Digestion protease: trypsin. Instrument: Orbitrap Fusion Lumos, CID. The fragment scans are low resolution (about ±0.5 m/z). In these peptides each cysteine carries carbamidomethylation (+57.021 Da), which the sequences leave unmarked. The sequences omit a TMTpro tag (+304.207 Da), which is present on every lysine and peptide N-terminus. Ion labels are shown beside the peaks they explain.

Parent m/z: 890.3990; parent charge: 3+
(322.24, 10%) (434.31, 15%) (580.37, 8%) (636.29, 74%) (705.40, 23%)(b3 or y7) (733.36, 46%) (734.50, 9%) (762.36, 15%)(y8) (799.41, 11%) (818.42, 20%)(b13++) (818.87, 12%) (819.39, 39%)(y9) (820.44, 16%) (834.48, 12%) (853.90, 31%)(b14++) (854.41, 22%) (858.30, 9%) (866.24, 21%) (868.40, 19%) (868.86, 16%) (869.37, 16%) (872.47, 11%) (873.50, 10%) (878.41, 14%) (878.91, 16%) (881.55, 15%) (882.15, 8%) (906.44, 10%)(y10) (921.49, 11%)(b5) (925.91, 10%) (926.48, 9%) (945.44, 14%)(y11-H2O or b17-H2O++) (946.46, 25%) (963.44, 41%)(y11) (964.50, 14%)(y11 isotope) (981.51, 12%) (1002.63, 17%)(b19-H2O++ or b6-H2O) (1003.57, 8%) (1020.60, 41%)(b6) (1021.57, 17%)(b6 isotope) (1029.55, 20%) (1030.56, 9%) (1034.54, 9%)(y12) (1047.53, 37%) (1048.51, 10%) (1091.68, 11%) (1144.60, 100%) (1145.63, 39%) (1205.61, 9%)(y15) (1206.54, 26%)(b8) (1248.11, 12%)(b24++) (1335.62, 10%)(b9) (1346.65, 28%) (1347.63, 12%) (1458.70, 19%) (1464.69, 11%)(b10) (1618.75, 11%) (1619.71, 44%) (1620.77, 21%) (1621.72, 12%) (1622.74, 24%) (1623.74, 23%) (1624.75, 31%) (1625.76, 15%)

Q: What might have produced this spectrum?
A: DVWDTVGEEEGGGAGSGGGSEEGAR
Confidence in the match: confident, 99%

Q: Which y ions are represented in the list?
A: y8, y9, y10, y11, y12 and y15.

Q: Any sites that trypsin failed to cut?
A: There are none.